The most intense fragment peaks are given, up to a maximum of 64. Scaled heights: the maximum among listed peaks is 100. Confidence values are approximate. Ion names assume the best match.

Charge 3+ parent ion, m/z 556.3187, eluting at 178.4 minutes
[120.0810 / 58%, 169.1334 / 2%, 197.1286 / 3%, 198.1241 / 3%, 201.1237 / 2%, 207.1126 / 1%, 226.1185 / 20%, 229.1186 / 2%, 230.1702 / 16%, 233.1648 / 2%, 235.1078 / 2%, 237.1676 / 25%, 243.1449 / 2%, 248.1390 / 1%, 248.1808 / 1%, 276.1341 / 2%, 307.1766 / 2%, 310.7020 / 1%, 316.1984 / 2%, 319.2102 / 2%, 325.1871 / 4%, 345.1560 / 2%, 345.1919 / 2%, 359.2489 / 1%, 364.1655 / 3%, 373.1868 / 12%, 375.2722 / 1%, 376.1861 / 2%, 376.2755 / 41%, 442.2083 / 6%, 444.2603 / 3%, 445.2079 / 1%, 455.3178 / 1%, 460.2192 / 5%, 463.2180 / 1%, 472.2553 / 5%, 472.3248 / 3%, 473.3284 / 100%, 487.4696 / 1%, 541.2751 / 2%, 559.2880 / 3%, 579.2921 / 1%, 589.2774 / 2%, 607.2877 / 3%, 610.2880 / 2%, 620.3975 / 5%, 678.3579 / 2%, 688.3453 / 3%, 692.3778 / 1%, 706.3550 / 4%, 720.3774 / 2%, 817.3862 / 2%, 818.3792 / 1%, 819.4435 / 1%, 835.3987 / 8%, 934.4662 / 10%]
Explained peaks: imm(F) at 120.0810, a2 at 169.1334, b2 at 197.1286, internal PQ-CO at 198.1241, internal LD-CO at 201.1237, internal FS-CO at 207.1126, internal PQ at 226.1185, internal LD at 229.1186, whole tag at 230.1702, internal FS at 235.1078, y2^2 at 237.1676, internal QF-CO at 248.1390, internal QF at 276.1341, b3-H2O at 307.1766, y3^2 at 310.7020, b3 at 325.1871, y1-NH3 at 359.2489, internal PQF at 373.1868, internal FLD at 376.1861, y1 at 376.2755, a4 at 444.2603, y2-H2O at 455.3178, internal PQFS at 460.2192, internal SFLD at 463.2180, b4 at 472.2553, y2 at 473.3284, b5-H2O at 541.2751, b5 at 559.2880, internal PQFSF at 607.2877, y3 at 620.3975, a6 at 678.3579, b6-H2O at 688.3453, b6 at 706.3550, b7 at 819.4435, b8 at 934.4662
Putative peptide: VPQFSFLDIFPK[TMT6plex] - 99%
Theoretical neutral mass: 1665.9333 Da | Explained intensity: 88% | Bond coverage: 10 of 11 | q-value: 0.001 | Measured neutral mass: 1665.934 Da

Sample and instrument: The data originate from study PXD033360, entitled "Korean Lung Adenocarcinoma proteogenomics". The analysed material came from Homo sapiens. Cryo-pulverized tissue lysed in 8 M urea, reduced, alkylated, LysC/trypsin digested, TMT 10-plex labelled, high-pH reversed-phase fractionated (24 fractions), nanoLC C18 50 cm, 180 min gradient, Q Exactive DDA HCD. Recorded for this sample: material: lung tissue; clinical group: never-smoker lung adenocarcinoma without EGFR or ALK alteration; extract: tryptic peptides, high-pH reversed-phase fraction, global proteome; fraction: 20. Protease for the digest: trypsin. The peptide ions were fragmented by HCD; the mass spectrometer was Q Exactive.